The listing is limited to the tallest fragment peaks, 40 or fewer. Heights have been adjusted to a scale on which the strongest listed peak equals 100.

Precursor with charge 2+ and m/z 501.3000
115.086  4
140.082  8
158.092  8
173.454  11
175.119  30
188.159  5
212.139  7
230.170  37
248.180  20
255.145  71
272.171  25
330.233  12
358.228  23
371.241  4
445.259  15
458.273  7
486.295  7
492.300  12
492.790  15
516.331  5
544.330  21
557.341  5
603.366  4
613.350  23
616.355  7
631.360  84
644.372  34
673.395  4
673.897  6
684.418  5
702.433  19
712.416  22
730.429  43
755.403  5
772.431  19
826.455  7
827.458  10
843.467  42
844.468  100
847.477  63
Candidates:
#1 [+229.1629]-QSVSVPR: 99%
Modifications: a TMT 6/10/11-plex tag on the N-terminus; Monoisotopic mass: 1000.5868 Da; Share of listed intensity explained: 61%; Backbone bonds with an ion: 6 of 6; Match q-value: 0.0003; Measured neutral mass: 1000.585 Da
Assigned peaks:
115.086  4 "none"
140.082  8 "none"
158.092  8 "y1-NH3+"
173.454  11 "none"
175.119  30 "y1+"
188.159  5 "none"
212.139  7 "none"
230.170  37 "intact tag"
248.180  20 "none"
255.145  71 "y2-NH3+"
272.171  25 "y2+"
330.233  12 "a1+"
358.228  23 "b1+"
371.241  4 "y3+"
445.259  15 "b2+"
458.273  7 "y4+"
486.295  7 "none"
492.300  12 "prec-H2O++"
492.790  15 "prec-NH3++"
516.331  5 "a3+"
544.330  21 "b3+"
557.341  5 "y5+"
603.366  4 "a4+"
613.350  23 "b4-H2O+"
616.355  7 "none"
631.360  84 "b4+"
644.372  34 "y6+"
673.395  4 "none"
673.897  6 "none"
684.418  5 "none"
702.433  19 "a5+"
712.416  22 "b5-H2O+"
730.429  43 "b5+"
755.403  5 "none"
772.431  19 "none"
826.455  7 "none"
827.458  10 "none"
843.467  42 "none"
844.468  100 "none"
847.477  63 "none"

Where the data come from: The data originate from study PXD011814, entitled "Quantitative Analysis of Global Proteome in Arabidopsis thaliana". Sample: Arabidopsis thaliana. Recorded for this sample: material: seedling. Digested with trypsin. Run on Q Exactive, fragmented with HCD.